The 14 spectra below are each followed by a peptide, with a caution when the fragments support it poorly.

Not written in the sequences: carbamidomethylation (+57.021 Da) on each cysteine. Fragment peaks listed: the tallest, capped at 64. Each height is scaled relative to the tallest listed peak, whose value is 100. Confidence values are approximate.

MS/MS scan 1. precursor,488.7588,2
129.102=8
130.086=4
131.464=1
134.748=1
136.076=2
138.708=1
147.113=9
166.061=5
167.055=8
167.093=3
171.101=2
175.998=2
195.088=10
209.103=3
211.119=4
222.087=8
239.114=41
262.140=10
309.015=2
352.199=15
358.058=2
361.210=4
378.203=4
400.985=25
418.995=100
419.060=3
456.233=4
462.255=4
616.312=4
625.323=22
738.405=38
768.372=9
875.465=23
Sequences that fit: {"THIYTVDK": 0.99}
Molecular formula: C44H69N11O14; Bonds covered: 7 of 7; Observed mass: 975.503 Da
Annotated peaks:
129.102 → y1-H2O
130.086 → y1-NH3
136.076 → immonium Y
147.113 → y1
211.119 → a2
239.114 → b2
262.140 → y2
352.199 → b3
361.210 → y3
378.203 → IYT internal
462.255 → y4
616.312 → b5
625.323 → y5
738.405 → y6
875.465 → y7

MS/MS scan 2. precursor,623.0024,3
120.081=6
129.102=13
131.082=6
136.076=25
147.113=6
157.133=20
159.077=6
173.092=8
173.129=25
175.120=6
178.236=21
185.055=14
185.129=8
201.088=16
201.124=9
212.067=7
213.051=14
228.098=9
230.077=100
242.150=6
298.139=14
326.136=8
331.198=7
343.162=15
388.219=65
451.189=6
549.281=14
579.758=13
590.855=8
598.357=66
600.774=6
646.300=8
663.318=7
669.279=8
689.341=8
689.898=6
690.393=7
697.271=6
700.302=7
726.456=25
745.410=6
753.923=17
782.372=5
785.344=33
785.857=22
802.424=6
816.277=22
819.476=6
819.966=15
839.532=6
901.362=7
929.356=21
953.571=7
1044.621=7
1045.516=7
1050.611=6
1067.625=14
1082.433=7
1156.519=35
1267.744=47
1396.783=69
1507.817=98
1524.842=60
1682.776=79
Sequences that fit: {"DNIQESLNNLKPLPGSK": 0.99}
Molecular formula: C80H135N23O28; Bonds covered: 12 of 16; Observed mass: 1865.985 Da
Annotated peaks:
129.102 → y1-H2O
147.113 → y1
173.129 → SL-CO internal
201.124 → SL internal
212.067 → b2-H2O
213.051 → b2-NH3
230.077 → b2
242.150 → y5-H2O²⁺
326.136 → b3-NH3
343.162 → b3
388.219 → y4
590.855 → y11²⁺
598.357 → y6
669.279 → b6-H2O
689.898 → y13-H2O²⁺
690.393 → y13-H2O²⁺+i
726.456 → y7
753.923 → y14-H2O²⁺
782.372 → b7-H2O
819.476 → y15²⁺
839.532 → y8
953.571 → y9
1067.625 → y10
1267.744 → y12
1396.783 → y13
1507.817 → y14-NH3
1524.842 → y14

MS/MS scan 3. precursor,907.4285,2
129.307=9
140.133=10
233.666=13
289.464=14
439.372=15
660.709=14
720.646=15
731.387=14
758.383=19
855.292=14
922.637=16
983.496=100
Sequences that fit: {"M[Oxidation]QELGQQPQPGADRDK": 0.60, "something else": 0.40}
Observed mass: 1812.842 Da
Annotated peaks:
758.383 → y7
983.496 → y9

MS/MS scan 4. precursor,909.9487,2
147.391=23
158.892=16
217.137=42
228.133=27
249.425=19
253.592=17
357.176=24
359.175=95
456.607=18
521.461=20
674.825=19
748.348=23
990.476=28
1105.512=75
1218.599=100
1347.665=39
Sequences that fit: {"MLNLELDEIDSQRDK": 0.90}
Molecular formula: C75H127N21O29S; Bonds covered: 6 of 14; Observed mass: 1817.883 Da
Annotated peaks:
217.137 → a2
228.133 → LN internal
357.176 → NLE internal
359.175 → b3
748.348 → y6
990.476 → y8
1105.512 → y9
1218.599 → y10
1347.665 → y11

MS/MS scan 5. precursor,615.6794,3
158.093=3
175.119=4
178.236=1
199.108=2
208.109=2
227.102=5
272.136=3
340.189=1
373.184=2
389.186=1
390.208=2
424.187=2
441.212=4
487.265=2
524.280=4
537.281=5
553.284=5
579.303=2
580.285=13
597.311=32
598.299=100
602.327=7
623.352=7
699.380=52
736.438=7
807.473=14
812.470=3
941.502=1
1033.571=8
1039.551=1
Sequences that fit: {"TTAHLVLAPELPGEQLR": 0.99}
Molecular formula: C82H137N23O25; Bonds covered: 9 of 16; Observed mass: 1844.016 Da
Annotated peaks:
158.093 → y1-NH3
175.119 → y1
340.189 → PEL internal
524.280 → b5
602.327 → y5
623.352 → b6
699.380 → y6
736.438 → b7
807.473 → b8
812.470 → y7
941.502 → y8
1033.571 → b10

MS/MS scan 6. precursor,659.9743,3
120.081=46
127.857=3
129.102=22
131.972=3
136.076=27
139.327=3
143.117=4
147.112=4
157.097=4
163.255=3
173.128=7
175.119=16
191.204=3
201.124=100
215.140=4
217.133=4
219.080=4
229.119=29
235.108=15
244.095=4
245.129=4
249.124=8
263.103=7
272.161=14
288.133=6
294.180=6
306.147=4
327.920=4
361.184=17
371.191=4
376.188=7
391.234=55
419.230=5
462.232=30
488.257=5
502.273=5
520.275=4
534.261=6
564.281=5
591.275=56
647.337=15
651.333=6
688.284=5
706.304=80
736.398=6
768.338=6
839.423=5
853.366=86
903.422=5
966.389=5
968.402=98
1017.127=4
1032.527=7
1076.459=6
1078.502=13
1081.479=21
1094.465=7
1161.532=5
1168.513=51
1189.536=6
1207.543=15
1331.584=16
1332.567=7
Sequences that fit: {"DIFTGLYSLDFDETGER": 0.99}
Molecular formula: C88H128N20O32; Bonds covered: 13 of 16; Observed mass: 1976.901 Da
Annotated peaks:
120.081 → immonium F
136.076 → immonium Y
175.119 → y1
201.124 → a2
229.119 → b2
235.108 → DF-CO internal
249.124 → FT internal
263.103 → DF internal
272.161 → TGL internal
288.133 → FTG-H2O internal
306.147 → FTG internal
361.184 → y3
376.188 → b3
419.230 → IFTG internal
462.232 → y4
534.261 → b5
591.275 → y5
647.337 → b6
688.284 → y6-H2O
706.304 → y6
853.366 → y7
968.402 → y8
1081.479 → y9
1168.513 → y10
1331.584 → y11

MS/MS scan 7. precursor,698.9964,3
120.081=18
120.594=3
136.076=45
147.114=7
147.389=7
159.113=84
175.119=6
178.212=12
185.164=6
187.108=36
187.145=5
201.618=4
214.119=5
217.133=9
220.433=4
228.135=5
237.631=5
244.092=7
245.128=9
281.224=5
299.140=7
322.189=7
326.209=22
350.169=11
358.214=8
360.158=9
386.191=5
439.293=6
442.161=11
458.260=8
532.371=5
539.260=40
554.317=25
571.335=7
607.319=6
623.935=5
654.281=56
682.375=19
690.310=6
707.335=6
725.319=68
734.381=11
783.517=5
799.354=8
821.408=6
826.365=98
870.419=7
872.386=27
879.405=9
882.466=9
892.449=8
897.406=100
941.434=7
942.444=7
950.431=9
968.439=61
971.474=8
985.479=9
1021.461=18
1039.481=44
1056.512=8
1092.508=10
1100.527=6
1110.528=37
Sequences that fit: {"SVYYDPFLAAAATADSNYR": 0.99}
Molecular formula: C95H135N23O31; Bonds covered: 12 of 18; Observed mass: 2093.967 Da
Annotated peaks:
120.081 → immonium F
136.076 → immonium Y
159.113 → a2
175.119 → y1
187.108 → b2
214.119 → AAA internal
217.133 → PF-CO internal
245.128 → PF internal
350.169 → b3
358.214 → PFL internal
360.158 → DPF internal
442.161 → YYD internal
539.260 → y4
654.281 → y5
725.319 → b6
826.365 → y7
872.386 → b7
879.405 → y8-H2O
897.406 → y8
950.431 → y9-H2O
968.439 → y9
985.479 → b8
1021.461 → y10-H2O
1039.481 → y10
1056.512 → b9
1092.508 → y11-H2O
1110.528 → y11

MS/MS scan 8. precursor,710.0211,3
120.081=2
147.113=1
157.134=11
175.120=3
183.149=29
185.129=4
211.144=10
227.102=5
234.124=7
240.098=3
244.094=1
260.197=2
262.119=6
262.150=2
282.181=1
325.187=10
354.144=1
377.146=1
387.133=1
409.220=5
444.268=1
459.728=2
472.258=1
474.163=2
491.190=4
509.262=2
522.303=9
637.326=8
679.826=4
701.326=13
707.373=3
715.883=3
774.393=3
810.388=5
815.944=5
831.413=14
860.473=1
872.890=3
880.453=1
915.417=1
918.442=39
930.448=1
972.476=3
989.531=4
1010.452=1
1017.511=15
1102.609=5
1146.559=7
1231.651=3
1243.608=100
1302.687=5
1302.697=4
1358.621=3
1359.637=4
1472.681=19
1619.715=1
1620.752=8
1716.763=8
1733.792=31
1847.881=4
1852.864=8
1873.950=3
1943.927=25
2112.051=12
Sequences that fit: {"ALPINFNDPEVSGHDIFSR": 0.99}
Molecular formula: C95H142N26O30; Bonds covered: 17 of 18; Observed mass: 2127.041 Da
Annotated peaks:
120.081 → immonium F
157.134 → a2
175.120 → y1
183.149 → LP-CO internal
185.129 → b2
211.144 → LP internal
227.102 → PE internal
234.124 → NF-CO internal
262.119 → NF internal
262.150 → y2
282.181 → b3
325.187 → PIN internal
377.146 → FND internal
409.220 → y3
459.728 → y8²⁺
472.258 → PINF internal
491.190 → NFND internal
509.262 → y9²⁺
522.303 → y4
637.326 → y5
679.826 → y12²⁺
701.326 → PINFND internal
774.393 → y6
810.388 → y14²⁺
831.413 → y7
915.417 → y16-NH3²⁺
918.442 → y8
972.476 → y17²⁺
1017.511 → y9
1146.559 → y10
1243.608 → y11
1358.621 → y12
1472.681 → y13
1716.763 → y15-NH3
1733.792 → y15
1943.927 → y17

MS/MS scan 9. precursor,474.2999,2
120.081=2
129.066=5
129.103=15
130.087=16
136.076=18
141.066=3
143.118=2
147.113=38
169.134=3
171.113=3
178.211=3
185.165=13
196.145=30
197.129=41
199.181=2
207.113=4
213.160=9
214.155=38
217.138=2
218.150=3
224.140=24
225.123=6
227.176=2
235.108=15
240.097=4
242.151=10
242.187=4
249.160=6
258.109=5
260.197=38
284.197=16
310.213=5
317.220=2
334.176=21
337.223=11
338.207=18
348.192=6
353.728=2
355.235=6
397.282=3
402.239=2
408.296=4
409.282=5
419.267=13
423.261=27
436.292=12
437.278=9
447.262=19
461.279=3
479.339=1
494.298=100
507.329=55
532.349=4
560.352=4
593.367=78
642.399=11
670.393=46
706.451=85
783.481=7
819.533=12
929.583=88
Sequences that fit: {"QLLVAYIK": 0.99}
Molecular formula: C46H78N10O11; Bonds covered: 7 of 7; Observed mass: 946.585 Da
Annotated peaks:
129.103 → y1-H2O
130.087 → y1-NH3
136.076 → immonium Y
143.118 → VA-CO internal
147.113 → y1
171.113 → VA internal
185.165 → LV-CO internal
199.181 → LL-CO internal
207.113 → AY-CO internal
213.160 → LV internal
214.155 → a2
224.140 → b2-H2O
225.123 → b2-NH3
227.176 → LL internal
235.108 → AY internal
242.151 → b2
242.187 → y2-H2O
260.197 → y2
284.197 → LVA internal
334.176 → VAY internal
337.223 → b3-H2O
338.207 → b3-NH3
348.192 → AYI internal
353.728 → y6²⁺
355.235 → b3
397.282 → LLVA internal
423.261 → y3
436.292 → b4-H2O
437.278 → b4-NH3
447.262 → LVAY internal
494.298 → y4
507.329 → b5-H2O
593.367 → y5
670.393 → b6-H2O
706.451 → y6
783.481 → b7-H2O
819.533 → y7

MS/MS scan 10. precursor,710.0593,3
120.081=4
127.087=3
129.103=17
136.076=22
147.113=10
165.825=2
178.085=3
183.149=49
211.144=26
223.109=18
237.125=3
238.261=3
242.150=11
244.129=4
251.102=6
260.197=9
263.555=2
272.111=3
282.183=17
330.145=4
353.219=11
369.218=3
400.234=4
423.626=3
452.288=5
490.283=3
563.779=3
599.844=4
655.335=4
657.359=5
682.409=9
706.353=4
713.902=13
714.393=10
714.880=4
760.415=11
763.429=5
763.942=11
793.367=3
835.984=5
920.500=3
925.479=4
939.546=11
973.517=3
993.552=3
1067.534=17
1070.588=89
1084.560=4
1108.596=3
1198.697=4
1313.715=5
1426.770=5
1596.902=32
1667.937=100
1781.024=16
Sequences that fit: {"YSPIAAVLDKPNVGNVTEIK": 0.99}
Molecular formula: C96H158N24O30; Bonds covered: 14 of 19; Observed mass: 2127.156 Da
Annotated peaks:
129.103 → y1-H2O
136.076 → immonium Y
147.113 → y1
183.149 → PI-CO internal
211.144 → PI internal
223.109 → a2
242.150 → AAV internal
244.129 → DK internal
251.102 → b2
260.197 → y2
282.183 → PIA internal
330.145 → b3-H2O
353.219 → PIAA internal
452.288 → PIAAV internal
490.283 → y4
599.844 → y11²⁺
657.359 → y12²⁺
713.902 → y13²⁺
760.415 → y7
763.429 → y14²⁺
939.546 → y18²⁺
973.517 → y9
1070.588 → y10
1198.697 → y11
1313.715 → y12
1426.770 → y13
1596.902 → y15
1667.937 → y16
1781.024 → y17

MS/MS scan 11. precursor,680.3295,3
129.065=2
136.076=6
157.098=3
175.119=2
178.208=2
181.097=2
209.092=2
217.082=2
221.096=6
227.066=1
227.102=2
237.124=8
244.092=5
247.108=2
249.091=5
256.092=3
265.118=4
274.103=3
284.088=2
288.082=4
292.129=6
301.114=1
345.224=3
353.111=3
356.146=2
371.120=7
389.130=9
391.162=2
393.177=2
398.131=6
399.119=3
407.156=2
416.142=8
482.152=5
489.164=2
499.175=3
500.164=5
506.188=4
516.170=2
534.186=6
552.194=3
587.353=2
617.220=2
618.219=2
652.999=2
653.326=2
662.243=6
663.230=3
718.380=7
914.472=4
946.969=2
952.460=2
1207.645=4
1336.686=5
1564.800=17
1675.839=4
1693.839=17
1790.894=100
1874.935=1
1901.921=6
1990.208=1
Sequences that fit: {"M[Oxidation]TPEEVEAYRTELEGIR": 0.99}
Molecular formula: C86H139N23O32S; Bonds covered: 9 of 16; Observed mass: 2037.967 Da
Annotated peaks:
136.076 → immonium Y
175.119 → y1
209.092 → PE-H2O internal
221.096 → a2
227.102 → PE internal
249.091 → b2
345.224 → y3
356.146 → PEE internal
587.353 → y5
718.380 → y12²⁺
1207.645 → y10
1336.686 → y11
1564.800 → y13
1675.839 → y14-H2O
1693.839 → y14
1790.894 → y15

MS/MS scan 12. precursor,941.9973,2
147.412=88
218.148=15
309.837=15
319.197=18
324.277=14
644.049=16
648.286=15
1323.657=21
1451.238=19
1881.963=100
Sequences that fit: {"ALGEADSSTHQLIIQTAK": 0.60, "something else": 0.40}
Observed mass: 1881.980 Da
Annotated peaks:
218.148 → y2
319.197 → y3
1323.657 → b13

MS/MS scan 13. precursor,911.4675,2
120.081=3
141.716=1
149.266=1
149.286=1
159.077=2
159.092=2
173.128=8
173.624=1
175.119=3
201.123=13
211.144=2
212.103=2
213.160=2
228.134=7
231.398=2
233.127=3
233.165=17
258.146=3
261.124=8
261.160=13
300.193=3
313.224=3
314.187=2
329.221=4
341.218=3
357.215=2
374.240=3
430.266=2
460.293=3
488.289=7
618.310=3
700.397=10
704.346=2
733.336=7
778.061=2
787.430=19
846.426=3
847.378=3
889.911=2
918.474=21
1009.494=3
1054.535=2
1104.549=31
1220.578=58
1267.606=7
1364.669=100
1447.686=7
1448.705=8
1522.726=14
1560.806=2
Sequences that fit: {"SLVGTPYWMSPEVISR": 0.99}
Molecular formula: C83H128N20O24S; Bonds covered: 11 of 15; Observed mass: 1820.920 Da
Annotated peaks:
159.077 → GT internal
159.092 → immonium W
173.128 → a2
175.119 → y1
201.123 → b2
213.160 → LV internal
233.127 → PY-CO internal
258.146 → VGT internal
261.124 → PY internal
300.193 → b3
357.215 → b4
700.397 → y6
787.430 → y7
918.474 → y8
1104.549 → y9
1267.606 → y10
1364.669 → y11
1447.686 → b13
1448.705 → y12-NH3
1522.726 → y13

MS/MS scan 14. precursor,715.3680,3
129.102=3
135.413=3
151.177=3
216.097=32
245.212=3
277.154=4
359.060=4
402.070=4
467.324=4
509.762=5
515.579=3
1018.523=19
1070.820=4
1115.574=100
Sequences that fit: {"M[Oxidation]KVPIEDVTPSTSKEDPVR": 0.60, "something else": 0.40}
Observed mass: 2143.082 Da
Annotated peaks:
509.762 → y9²⁺
1018.523 → y9
1115.574 → y10

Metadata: The study's record names Spodoptera frugiperda and Trichoplusia ni. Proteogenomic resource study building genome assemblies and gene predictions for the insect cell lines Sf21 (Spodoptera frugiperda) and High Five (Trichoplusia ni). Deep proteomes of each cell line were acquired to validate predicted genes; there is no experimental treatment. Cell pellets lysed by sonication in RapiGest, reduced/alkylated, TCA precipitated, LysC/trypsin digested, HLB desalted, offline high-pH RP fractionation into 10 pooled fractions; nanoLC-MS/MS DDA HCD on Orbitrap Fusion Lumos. The enzyme used for digestion was trypsin. Note that fragments of known charge are reported as if singly charged.